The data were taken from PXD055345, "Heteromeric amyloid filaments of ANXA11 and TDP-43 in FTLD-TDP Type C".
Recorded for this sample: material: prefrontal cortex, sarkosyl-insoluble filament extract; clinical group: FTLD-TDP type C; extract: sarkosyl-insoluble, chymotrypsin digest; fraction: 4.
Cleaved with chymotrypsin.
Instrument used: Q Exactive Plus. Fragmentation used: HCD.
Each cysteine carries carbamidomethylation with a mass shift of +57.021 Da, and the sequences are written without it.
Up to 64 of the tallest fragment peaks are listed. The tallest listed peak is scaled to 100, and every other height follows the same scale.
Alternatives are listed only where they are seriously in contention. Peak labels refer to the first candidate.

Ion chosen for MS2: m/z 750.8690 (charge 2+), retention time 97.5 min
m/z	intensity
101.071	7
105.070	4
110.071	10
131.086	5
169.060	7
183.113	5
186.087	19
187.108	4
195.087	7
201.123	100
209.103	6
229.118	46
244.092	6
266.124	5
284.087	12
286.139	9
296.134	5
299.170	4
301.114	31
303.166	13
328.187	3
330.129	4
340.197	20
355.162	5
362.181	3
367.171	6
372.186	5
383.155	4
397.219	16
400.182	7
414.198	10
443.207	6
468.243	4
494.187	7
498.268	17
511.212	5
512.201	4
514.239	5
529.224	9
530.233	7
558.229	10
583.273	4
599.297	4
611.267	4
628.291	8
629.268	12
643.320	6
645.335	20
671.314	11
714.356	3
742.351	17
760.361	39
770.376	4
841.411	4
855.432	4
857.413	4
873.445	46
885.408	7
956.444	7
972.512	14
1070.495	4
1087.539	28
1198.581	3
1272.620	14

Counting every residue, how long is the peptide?
Peptide length = 14 residues.

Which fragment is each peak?
340.197 y3; 397.219 y4; 498.268 y5; 645.335 y6; 760.361 y7; 873.445 y8; 972.512 y9; 1087.539 y10; 1272.620 y12; 229.118 b2; 286.139 b3; 414.198 b4; 529.224 b5; 628.291 b6; 855.432 y8-H2O; 1198.581 y11-NH3; 599.297 y11-H2O^2; 511.212 b5-H2O; 512.201 b5-NH3; 611.267 b6-NH3; 201.123 a2; 742.351 precursor-NH3^2; 186.087 GQ internal; 195.087 GH internal; 209.103 HA internal; 244.092 QD internal; 266.124 GHA internal; 296.134 TGH internal; 299.170 LGQ internal; 301.114 GQD internal; 328.187 DVI internal; 367.171 TGHA internal; 400.182 GQDV internal; 101.071 imm(Q); 110.071 imm(H)

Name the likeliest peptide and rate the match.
{"DLGQDVIDFTGHAL": 0.99}

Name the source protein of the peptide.
Rab GDP dissociation inhibitor alpha (GDI1, P31150), residues 176 to 189 (shared; other genes: 1).